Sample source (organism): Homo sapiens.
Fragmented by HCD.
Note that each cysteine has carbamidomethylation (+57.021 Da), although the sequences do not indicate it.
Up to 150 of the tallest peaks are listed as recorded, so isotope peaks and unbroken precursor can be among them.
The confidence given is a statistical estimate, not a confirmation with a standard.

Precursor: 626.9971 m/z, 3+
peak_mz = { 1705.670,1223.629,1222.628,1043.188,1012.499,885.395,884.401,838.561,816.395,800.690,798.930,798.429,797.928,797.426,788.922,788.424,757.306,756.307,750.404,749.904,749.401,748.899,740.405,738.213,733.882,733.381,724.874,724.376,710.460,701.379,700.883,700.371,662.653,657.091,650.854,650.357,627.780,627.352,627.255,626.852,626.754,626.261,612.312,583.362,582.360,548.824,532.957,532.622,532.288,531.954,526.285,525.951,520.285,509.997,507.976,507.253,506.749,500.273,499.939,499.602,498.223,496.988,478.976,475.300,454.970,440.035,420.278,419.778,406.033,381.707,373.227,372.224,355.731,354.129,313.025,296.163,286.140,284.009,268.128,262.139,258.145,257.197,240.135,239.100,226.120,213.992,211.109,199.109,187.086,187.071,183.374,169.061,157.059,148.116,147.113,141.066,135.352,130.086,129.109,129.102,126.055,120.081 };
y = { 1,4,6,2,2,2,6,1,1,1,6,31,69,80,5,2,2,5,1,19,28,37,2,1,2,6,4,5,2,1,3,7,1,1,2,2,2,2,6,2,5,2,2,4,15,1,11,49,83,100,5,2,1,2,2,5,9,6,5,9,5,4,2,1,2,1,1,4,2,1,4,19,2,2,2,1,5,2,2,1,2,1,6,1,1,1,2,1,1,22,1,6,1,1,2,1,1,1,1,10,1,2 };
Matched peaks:
531.954 → y15^3
532.288 → y15^3+i
797.426 → y15^2
797.928 → y15^2+i
532.622 → y15^3+2i
748.899 → y14^2
798.429 → y15^2+2i
749.401 → y14^2+i
187.071 → b2
749.904 → y14^2+2i
372.224 → y4
582.360 → y6
532.957 → y15^3+3i
129.102 → y1-H2O
700.371 → y13^2
169.061 → b2-H2O
798.930 → y15^2+3i
498.223 → int PPTSD
286.140 → b3
788.922 → y15-NH3^2
583.362 → y6+i
373.227 → y4+i
419.778 → y8^2
788.424 → y15-H2O^2
258.145 → a3
355.731 → y7^2
710.460 → y7
268.128 → b3-H2O
147.113 → y1
750.404 → y14^2+3i
257.197 → int KK
548.824 → y10^2
475.300 → y9-H2O^2
420.278 → y8^2+i
226.120 → int PGA
199.109 → int PT
130.086 → y1-NH3
Candidates, best first:
1. EGVPPTSDEEKKPIPGAK	0.99
Formula: C82H135N21O29 | Calculated mass: 1877.9735 Da | Matched intensity: 79% | Protein's organism: Homo sapiens | Observed mass: 1877.969 Da | Residues whose order the peaks leave open: E1-G2, T6-D8, P13-I14, P15-A17